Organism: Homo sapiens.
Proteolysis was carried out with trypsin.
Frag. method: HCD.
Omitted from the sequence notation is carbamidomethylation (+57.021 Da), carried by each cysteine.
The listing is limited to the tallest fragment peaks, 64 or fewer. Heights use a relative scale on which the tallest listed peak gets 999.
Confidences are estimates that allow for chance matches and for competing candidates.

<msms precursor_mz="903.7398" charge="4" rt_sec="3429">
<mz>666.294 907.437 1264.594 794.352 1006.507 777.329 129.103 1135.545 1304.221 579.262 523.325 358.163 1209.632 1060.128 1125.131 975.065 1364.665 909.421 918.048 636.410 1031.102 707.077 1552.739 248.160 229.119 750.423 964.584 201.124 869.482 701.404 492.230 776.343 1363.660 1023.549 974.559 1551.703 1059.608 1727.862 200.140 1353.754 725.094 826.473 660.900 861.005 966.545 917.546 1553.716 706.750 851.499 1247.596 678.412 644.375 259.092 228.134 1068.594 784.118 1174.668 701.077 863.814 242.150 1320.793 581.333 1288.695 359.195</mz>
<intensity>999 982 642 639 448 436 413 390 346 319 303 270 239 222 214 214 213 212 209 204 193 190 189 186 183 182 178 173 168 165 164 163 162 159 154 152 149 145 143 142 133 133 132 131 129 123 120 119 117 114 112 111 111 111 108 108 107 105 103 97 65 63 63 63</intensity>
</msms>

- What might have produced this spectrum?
  (pyro)-QALKVLSGALKLDSKNALNIGMVEEVLQSSDETK
How sure: very high
Competing matches: none

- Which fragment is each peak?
    248.16 y2
  492.23 y4
  579.26 y5
  666.29 y6
  794.35 y7
  907.44 y8
  1006.51 y9
  1135.55 y10
  1264.59 y11
  1363.66 y12
  1551.70 y14
  523.33 b5
  636.41 b6
  851.50 b9
  964.58 b10
  1320.79 b13
  660.90 b13^2
  861.01 b17^2
  917.55 b18^2
  974.56 b19^2
  1031.10 b20^2
  1059.61 b21^2
  706.75 b21^3
  1125.13 b22^2
  750.42 b22^3
  1174.67 b23^2
  826.47 b24^3
  869.48 b25^3
  129.10 y1-18
  359.20 y3-18
  776.34 y7-18
  777.33 y7-17
  200.14 LN-28 internal
  201.12 LS internal
  228.13 LN internal
  229.12 LD internal
  242.15 LQ internal
  259.09 EE internal
  358.16 VEE internal
  918.05 b18^2 iso1
  975.07 b19^2 iso1
  1364.67 y12 iso1

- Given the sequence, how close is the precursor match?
  The mass error is +4.8 ppm, as the calculated m/z is 903.7355.

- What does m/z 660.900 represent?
  The annotation at m/z 660.900 is b13^2, which stands for the first 13 residues (QALKVLSGALKLD), charge 2+.

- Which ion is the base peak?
  m/z 666.294, ion y6, the last 6 residues (SSDETK), charge 1+.

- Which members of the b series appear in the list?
  b5, b6, b9, b10, b13, b17, b18, b19, b20, b21, b22, b23, b24 and b25.